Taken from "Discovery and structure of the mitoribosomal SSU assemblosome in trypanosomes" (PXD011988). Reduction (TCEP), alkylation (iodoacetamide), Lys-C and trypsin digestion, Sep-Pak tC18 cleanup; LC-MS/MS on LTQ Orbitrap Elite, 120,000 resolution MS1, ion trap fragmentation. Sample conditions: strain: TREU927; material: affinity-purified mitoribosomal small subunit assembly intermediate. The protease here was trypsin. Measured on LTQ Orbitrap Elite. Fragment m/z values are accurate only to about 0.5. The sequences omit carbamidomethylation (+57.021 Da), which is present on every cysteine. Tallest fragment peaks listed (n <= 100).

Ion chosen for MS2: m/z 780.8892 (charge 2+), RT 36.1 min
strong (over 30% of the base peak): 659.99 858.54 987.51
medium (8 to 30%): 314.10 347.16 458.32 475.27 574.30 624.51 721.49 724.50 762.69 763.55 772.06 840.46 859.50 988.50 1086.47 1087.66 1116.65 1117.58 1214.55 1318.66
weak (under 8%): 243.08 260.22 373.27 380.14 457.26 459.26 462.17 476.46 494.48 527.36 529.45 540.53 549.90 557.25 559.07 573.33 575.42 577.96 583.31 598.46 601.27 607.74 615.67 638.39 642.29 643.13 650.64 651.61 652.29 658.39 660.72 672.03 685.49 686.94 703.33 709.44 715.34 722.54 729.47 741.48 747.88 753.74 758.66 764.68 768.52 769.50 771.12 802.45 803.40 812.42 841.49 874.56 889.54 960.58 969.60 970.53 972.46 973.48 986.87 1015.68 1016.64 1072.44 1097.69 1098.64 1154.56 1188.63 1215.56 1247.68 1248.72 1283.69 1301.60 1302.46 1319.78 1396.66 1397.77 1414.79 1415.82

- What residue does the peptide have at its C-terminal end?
  Lysine, symbol K.

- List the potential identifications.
  1. LEAMEEHFVQSLK (secure, 99%)

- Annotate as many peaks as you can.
  y2 = 260.22 | y3 = 347.16 | y4 = 475.27 | y6 = 721.49 | y7 = 858.54 | y8 = 987.51 | y9 = 1116.65 | y10 = 1247.68 | y10^2 = 624.51 | y11 = 1318.66 | y11^2 = 659.99 | y12^2 = 724.50 | b3 = 314.10 | b6 = 703.33 | b9 = 1086.47 | b10 = 1214.55 | b12 = 1414.79 | y4-H2O = 457.26 | y4-NH3 = 458.32 | y9-H2O = 1098.64 | b12-H2O = 1396.66 | b5 or y5 = 574.30 | b7 or y7-H2O = 840.46 | p-H2O^2 = 772.06 | y4 isotope = 476.46 | y6 isotope = 722.54 | y7 isotope = 859.50 | y8 isotope = 988.50 | b9 isotope = 1087.66 | y9 isotope = 1117.58 | b10 isotope = 1215.56 | y10 isotope = 1248.72 | y11 isotope = 1319.78 | b12 isotope = 1415.82

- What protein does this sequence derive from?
  KOW domain-containing protein (Tb03.30P12.320, Q57ZE0), residues 290 to 302.

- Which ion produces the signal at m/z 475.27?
  m/z 475.27 corresponds to y4, i.e. the last 4 residues (QSLK), charge 1+.